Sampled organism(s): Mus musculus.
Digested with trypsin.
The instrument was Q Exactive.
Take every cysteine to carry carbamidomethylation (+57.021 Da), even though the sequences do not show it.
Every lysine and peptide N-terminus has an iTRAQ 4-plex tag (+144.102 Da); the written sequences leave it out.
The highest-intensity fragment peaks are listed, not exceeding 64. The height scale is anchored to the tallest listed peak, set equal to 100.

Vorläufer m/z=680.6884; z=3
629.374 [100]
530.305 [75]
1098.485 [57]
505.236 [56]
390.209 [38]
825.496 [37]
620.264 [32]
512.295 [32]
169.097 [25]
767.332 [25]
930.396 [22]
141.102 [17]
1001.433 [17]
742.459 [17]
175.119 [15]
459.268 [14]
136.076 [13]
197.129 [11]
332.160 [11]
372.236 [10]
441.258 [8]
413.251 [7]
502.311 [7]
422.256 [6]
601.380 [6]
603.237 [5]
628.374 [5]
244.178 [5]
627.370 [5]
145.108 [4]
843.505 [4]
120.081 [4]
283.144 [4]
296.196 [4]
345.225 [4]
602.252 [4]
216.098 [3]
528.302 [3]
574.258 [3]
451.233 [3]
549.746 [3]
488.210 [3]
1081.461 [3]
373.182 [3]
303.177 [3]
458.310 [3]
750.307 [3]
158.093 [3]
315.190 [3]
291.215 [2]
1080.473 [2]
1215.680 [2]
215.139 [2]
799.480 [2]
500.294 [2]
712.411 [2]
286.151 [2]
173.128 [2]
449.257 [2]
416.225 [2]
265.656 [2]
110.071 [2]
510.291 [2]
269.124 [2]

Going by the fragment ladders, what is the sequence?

Precursor (3+) at m/z 680.6884: neutral mass 2039.043 Da.

Stepping through the y ions from the C-terminus, beginning from water plus a proton (19.018):
y1 175.119: +156.101 = R
y2 303.177: +128.058 = Q
y3 390.209: +87.032 = S
y4 505.236: +115.027 = D
y5 620.264: +115.028 = a gap consistent with D
y6 767.332: +147.068 = F
y7 930.396: +163.064 = Y
y8 1001.433: +71.037 = A
y9 1098.485: +97.052 = P
The whole peptide (MH+) lies 941.57 above the last y ion, matching a gap that this step does not resolve

Starting from a proton (1.007), the b series reads from the N-terminus:
b1 244.178: +243.171 = V with the terminal +144.10
b2 372.236: +128.058 = Q
b3 459.268: +87.032 = S
b4 530.305: +71.037 = A
b5 629.374: +99.069 = V
b6 742.459: +113.085 = L/I
b7 843.505: +101.046 = T

Given the precursor mass, the b ion at 843.505 and the y ion at 1098.485 break bonds that are 99.07 apart: V

Partial sequence: VQSAVLTVPAYF{115.028}DSQR. Mass does not tell L from I, so L stands for either.

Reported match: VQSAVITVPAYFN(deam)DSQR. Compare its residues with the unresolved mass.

115.028 Da is N(deam), whose residues add up to 115.027.
Calculated mass 2039.045 Da; observed 2039.043 Da.

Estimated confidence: very strong
Ions assigned:
| m/z | ion |
|---|---|
| 629.374 | b5 |
| 530.305 | b4 |
| 1098.485 | y9 |
| 505.236 | y4 |
| 390.209 | y3 |
| 825.496 | b7-H2O |
| 620.264 | y5 |
| 512.295 | b4-H2O |
| 169.097 | internal PA |
| 767.332 | y6 |
| 930.396 | y7 |
| 141.102 | internal PA-CO |
| 1001.433 | y8 |
| 742.459 | b6 |
| 175.119 | y1 |
| 459.268 | b3 |
| 136.076 | immonium Y |
| 197.129 | internal VP |
| 332.160 | internal PAY |
| 372.236 | b2 |
| 441.258 | b3-H2O |
| 502.311 | a4 |
| 601.380 | a5 |
| 603.237 | y5-NH3 |
| 244.178 | b1 |
| 145.108 | whole tag |
| 843.505 | b7 |
| 120.081 | immonium F |
| 602.252 | y5-H2O |
| 216.098 | internal QS |
| 549.746 | y9 2+ |
| 488.210 | y4-NH3 |
| 1081.461 | y9-NH3 |
| 373.182 | y3-NH3 |
| 303.177 | y2 |
| 750.307 | y6-NH3 |
| 158.093 | y1-NH3 |
| 1080.473 | y9-H2O |
| 215.139 | internal IT |
| 286.151 | y2-NH3 |